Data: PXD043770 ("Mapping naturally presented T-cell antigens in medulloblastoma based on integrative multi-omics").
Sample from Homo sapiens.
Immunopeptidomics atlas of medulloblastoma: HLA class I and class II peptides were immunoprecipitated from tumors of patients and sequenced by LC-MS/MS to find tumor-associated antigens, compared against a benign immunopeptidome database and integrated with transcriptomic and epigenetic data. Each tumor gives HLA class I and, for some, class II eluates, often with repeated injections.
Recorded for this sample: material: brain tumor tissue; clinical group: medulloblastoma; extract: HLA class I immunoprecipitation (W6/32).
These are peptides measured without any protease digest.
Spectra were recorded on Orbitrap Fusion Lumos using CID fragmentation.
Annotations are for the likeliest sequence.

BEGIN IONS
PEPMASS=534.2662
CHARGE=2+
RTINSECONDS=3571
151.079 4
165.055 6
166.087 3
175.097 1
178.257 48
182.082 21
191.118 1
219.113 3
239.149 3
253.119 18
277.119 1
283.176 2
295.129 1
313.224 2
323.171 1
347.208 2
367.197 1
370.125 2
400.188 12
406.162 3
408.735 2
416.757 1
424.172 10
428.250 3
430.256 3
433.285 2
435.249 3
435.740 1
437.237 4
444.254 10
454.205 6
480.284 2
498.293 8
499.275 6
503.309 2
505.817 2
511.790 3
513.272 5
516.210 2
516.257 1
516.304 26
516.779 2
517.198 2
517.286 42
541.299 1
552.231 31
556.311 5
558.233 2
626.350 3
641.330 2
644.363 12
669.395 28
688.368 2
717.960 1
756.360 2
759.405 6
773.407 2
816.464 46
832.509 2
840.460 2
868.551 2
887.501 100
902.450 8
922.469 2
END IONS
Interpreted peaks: 166.087 y1, 295.129 y2, 424.172 y3, 552.231 y4, 516.304 b5, 644.363 b6, 773.407 b7, 902.450 b8, 277.119 y2-H2O, 406.162 y3-H2O, 498.293 b5-H2O, 626.350 b6-H2O
Putative peptide: LSTTIQEEF, probability 0.99
Formula: C47H74N10O18; Theoretical neutral mass: 1066.5183 Da; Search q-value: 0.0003; From protein: DNA replication licensing factor MCM6 (MCM6, Q14566); Position in protein: 75-83; Observed mass: 1066.518 Da; Residues whose order the peaks leave open: L1-I5
Another precursor seems to contribute: KLADQIFAY, 2+, precursor 534.79. Ions: 182.082 y1, 253.119 y2, 313.224 b3, 400.188 y3, 428.250 b4, 513.272 y4, 556.311 b5, 641.330 y5, 669.395 b6, 756.360 y6, 816.464 b7, 887.501 b8